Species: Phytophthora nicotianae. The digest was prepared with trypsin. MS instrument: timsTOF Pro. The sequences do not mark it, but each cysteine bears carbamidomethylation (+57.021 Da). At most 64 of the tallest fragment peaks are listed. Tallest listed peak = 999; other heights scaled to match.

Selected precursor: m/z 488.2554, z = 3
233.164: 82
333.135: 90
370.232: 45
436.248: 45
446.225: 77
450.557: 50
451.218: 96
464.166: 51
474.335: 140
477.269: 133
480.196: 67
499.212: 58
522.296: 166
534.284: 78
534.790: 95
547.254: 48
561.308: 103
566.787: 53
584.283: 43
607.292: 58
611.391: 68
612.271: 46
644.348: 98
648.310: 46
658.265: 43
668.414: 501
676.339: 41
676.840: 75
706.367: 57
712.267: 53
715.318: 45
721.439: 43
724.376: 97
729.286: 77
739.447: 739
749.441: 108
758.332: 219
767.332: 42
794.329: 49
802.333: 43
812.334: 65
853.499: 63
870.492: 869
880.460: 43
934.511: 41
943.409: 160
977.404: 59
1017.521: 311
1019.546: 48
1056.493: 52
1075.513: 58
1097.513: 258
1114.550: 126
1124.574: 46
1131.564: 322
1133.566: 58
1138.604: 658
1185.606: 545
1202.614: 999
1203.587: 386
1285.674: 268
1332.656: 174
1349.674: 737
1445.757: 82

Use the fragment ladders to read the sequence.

For the precursor at m/z 488.2554 in charge state 3+, the neutral mass is 1461.744 Da.

We read the y series from the C-terminus, starting from water plus a proton (19.018):
y? 474.335: +455.317 = an unresolved gap
y? 611.391: +137.056 = H
y? 668.414: +57.023 = G
y? 739.447: +71.033 = A
y? 870.492: +131.045 = M
y? 1017.521: +147.029 = M(+15.99)
y? 1131.564: +114.043 = N
y? 1202.614: +71.050 = A
y? 1349.674: +147.060 = F
Delta (MH+ - last y): 113.08 = L/I

What the steps support is LFANM[Oxidation]MAGH<455.317>; they leave the rest open. Any L could be I.

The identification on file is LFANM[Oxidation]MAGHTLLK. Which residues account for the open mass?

- TLLK: calculated 455.311, observed 455.317
Its calculated mass is 1461.747 Da, and the precursor gives 1461.744.

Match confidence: fairly high
Identified fragments:
474.335	y4
611.391	y5
668.414	y6
739.447	y7
370.232	y7 2+
870.492	y8
1017.521	y9
1131.564	y10
1202.614	y11
1349.674	y12
1203.587	b11
721.439	y7-H2O
1114.550	y10-NH3
1138.604	y11-CH4SO
1185.606	y11-NH3
1285.674	y12-CH4SO
1332.656	y12-NH3
233.164	a2
464.166	internal ANM[Oxidation]M
480.196	internal FANM[Oxidation]